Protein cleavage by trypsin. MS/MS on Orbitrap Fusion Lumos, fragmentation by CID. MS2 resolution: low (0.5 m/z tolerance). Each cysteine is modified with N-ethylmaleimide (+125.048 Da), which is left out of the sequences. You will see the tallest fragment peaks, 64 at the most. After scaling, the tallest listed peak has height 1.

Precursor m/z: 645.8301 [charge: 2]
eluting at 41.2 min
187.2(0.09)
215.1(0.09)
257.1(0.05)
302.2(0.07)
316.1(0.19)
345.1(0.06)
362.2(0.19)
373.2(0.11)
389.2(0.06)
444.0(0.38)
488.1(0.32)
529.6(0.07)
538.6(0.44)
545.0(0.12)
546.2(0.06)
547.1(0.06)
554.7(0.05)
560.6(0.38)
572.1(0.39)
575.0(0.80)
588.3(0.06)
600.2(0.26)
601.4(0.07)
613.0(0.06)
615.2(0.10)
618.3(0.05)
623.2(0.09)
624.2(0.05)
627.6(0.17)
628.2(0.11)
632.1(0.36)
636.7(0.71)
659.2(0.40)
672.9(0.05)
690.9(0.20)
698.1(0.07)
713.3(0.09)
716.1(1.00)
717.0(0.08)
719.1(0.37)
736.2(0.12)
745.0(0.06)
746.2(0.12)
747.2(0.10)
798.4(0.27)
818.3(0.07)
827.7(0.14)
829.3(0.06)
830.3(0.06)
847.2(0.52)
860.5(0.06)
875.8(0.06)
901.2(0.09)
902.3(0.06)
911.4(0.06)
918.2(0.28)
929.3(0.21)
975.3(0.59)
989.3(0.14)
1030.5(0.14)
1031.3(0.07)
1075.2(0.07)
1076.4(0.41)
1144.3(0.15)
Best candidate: AVMAAMGSPLTNK (confidence 99%)
Calculated mass: 1289.6472 Da; Error: -1.2 ppm; Explained intensity: 56%; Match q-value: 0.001; Measured neutral mass: 1289.646 Da; Cleavage: one end was not made by the enzyme; Order not shown by the fragments: A1-V2, P9-L10
Fragment annotation: 362.2 -> y3, 373.2 -> b4, 444.0 -> b5, 560.6 -> y11(2+), 572.1 -> y5, 575.0 -> b6, 632.1 -> b7, 636.7 -> precursor-H2O(2+), 659.2 -> y6, 716.1 -> y7, 717.0 -> y7 M+1, 719.1 -> b8, 829.3 -> y8-H2O, 847.2 -> y8, 901.2 -> y9-NH3 or a10, 911.4 -> b10-H2O, 918.2 -> y9, 929.3 -> b10, 989.3 -> y10, 1030.5 -> b11, 1031.3 -> b11 M+1, 1144.3 -> b12